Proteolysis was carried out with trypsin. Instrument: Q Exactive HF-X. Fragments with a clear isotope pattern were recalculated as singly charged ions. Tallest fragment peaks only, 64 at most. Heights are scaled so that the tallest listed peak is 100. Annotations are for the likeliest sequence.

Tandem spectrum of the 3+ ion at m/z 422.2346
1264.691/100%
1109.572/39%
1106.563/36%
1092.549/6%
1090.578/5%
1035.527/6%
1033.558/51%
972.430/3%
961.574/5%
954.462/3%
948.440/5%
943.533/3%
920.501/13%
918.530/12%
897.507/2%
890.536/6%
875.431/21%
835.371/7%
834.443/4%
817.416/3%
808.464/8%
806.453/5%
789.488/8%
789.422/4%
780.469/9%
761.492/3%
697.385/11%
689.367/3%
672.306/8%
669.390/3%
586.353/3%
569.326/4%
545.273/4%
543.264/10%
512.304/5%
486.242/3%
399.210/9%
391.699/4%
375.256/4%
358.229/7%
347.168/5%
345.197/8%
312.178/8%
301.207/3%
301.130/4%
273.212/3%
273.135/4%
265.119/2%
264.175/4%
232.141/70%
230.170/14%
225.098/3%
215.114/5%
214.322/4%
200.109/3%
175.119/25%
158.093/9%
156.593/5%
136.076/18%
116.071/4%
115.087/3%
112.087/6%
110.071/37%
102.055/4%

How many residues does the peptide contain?
Residues: 7.

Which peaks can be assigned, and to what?
175.119: y(1)
232.141: y(2)
347.168: y(3)
920.501: y(6)
345.197: b(1)
789.488: b(3)
918.530: b(4)
1033.558: b(5)
1090.578: b(6)
158.093: y(1)-NH3
215.114: y(2)-NH3
761.492: a(3)
890.536: a(4)
1264.691: precursor
689.367: SK[TMT6plex]ED internal
102.055: Imm-E
112.087: Imm-R-NH3
230.170: cleaved tag

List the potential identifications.
[TMT6plex]-DSK[TMT6plex]EDGR (95%)

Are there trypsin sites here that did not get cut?
1, on the C-terminal side of K3.

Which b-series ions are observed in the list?
b1, b3, b4, b5 and b6.